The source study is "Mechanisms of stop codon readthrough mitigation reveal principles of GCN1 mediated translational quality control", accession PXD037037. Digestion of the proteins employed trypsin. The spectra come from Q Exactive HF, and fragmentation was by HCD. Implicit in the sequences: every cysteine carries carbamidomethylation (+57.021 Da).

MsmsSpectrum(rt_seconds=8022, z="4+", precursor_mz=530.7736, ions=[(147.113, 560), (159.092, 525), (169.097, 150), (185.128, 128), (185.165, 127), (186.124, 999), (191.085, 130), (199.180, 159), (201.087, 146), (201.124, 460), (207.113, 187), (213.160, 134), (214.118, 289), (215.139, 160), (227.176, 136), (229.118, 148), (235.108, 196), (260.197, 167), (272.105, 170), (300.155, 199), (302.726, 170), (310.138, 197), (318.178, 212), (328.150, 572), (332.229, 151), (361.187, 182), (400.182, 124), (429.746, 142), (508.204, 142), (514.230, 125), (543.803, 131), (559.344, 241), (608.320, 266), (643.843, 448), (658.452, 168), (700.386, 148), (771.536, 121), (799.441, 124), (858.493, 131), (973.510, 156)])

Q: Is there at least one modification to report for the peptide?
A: None to report.

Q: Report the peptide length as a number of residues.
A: Its length is 19 residues.

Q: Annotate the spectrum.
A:
- a2, 186.124
- y1, 147.113
- y11²⁺, 643.843
- b2, 214.118
- y10²⁺, 608.320
- internal-ADI, 300.155
- b3, 361.187
- y8, 973.510
- y3, 332.229
- y12²⁺, 700.386
- y7²⁺, 429.746
- y9²⁺, 543.803
- y7, 858.493

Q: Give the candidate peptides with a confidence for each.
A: NVFSSADIAEIDHEFIGKK
Posterior probability: 99%
Other possibilities: none found

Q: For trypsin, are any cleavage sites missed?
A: 1, located after K18.

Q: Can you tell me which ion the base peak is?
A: m/z 186.124 is assigned as a2, that is, the first 2 residues (NV), charge 1+, minus CO.

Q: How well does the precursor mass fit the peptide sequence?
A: Referenced to the computed m/z of 530.7719, the error is +3.2 ppm.